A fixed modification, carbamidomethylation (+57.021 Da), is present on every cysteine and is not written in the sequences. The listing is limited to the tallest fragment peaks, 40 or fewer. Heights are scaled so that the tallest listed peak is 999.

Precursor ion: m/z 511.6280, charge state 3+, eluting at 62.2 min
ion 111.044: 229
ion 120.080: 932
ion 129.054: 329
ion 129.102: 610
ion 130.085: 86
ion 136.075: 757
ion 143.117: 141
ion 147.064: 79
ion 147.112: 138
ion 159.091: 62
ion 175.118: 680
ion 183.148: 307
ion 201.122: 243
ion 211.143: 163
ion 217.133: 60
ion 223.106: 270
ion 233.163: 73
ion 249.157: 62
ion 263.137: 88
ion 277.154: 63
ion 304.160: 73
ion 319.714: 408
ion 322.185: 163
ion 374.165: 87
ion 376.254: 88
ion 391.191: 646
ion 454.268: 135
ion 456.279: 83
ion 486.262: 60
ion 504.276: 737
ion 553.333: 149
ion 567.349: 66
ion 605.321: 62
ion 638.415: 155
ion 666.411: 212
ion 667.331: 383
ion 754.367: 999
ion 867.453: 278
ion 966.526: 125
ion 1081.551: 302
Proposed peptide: IPLKDVISYLSER
How sure: very high, 99%
Mass error: +0.8 ppm; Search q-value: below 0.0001; Source protein: glycine--tRNA ligase (PHATRDRAFT_50885, B7FXK7); Neutral mass: 1531.862 Da; Stretches of unproven order: I1-P2
What each peak is: {"Imm-Y": 136.075, "y1": 175.118, "a2": 183.148, "internal IS": 201.122, "b2": 211.143, "internal YL-CO": 249.157, "internal YL": 277.154, "y2": 304.160, "y3-NH3": 374.165, "y3": 391.191, "internal LKDV": 456.279, "y4-H2O": 486.262, "y4": 504.276, "internal PLKDV": 553.333, "b5": 567.349, "y10++": 605.321, "b6": 666.411, "y5": 667.331, "y6": 754.367, "y7": 867.453, "y8": 966.526, "y9": 1081.551}

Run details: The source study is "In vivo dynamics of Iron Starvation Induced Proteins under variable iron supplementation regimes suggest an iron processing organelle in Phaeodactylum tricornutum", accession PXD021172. The biological material was derived from Phaeodactylum tricornutum. Sample details: material: cells. Peptides were produced with trypsin as the protease. The mass spectrometer was Q Exactive Plus.